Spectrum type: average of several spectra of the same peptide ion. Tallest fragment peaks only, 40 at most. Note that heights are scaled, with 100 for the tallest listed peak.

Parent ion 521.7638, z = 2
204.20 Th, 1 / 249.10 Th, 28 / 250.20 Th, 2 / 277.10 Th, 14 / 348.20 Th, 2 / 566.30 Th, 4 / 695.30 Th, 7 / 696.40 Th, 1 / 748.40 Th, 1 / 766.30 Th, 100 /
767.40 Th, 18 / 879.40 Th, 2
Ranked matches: {"YIAENFGTK": "99%"}
Chemical formula: C48H71N11O15
Share of listed intensity explained: 97%
Cleavages seen: 3 of 8
Organism: Schizosaccharomyces pombe
Annotated peaks: y5 566.30; y6 695.30; y7 766.30; b2 277.10; b3 348.20; y7-H2O 748.40; a2 249.10; y6 13C 696.40; y7 13C 767.40

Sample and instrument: Sample from Schizosaccharomyces pombe. The fragments were produced by CID. Fragments were measured at unit resolution, so match them within 0.5 m/z.